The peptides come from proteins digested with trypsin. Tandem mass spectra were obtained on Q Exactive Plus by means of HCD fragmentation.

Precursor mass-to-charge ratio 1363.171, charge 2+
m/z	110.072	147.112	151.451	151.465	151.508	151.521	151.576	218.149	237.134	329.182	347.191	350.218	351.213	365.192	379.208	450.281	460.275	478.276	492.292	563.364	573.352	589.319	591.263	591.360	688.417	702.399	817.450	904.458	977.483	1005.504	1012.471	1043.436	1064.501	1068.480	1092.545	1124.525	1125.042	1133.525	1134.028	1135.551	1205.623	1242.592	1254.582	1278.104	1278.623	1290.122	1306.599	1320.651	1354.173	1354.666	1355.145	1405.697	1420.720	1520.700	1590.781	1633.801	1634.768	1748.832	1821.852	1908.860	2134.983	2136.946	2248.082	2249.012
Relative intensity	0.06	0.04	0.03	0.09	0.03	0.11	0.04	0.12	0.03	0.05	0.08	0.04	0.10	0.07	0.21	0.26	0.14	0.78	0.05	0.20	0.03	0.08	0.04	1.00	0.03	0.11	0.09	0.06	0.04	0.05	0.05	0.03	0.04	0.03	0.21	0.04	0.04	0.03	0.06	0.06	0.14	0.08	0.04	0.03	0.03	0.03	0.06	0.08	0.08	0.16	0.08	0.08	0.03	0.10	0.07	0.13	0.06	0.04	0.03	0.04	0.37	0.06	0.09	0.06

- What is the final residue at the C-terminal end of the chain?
  That is lysine (K).

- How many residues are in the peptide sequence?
  Residues: 26.

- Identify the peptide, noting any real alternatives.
  LGAHVLPEC[Carbamidomethyl]SAGNVDISTSDLELEAK, probability 99%

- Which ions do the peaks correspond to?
  imm(H) 110.072, y1 147.112, y2 218.149, internal HV 237.134, y3-H2O 329.182, y3 347.191, internal HVL 350.218, a4 351.213, internal GAHV 365.192, b4 379.208, a5 450.281, y4 460.275, b5 478.276, a6 563.364, b6-H2O 573.352, y5 589.319, b6 591.360, b7 688.417, y6 702.399, b8 817.450, y8 904.458, b9 977.483, y9 1005.504, b20²⁺ 1012.471, b10 1064.501, y10 1092.545, y21²⁺ 1124.525, b22-NH3²⁺ 1125.042, b22²⁺ 1133.525, b22²⁺ iso1 1134.028, b11 1135.551, y11 1205.623, y23²⁺ 1242.592, b24²⁺ 1254.582, y24²⁺ 1278.104, a13 1278.623, b25²⁺ 1290.122, b13 1306.599, y12 1320.651, precursor-H2O²⁺ 1354.173, precursor-NH3²⁺ 1354.666, b14 1405.697, b15 1520.700, y15 1590.781, b16 1633.801, y17 1748.832, b18 1821.852, y18 1908.860, y20 2134.983, y21 2248.082, b22-NH3 2249.012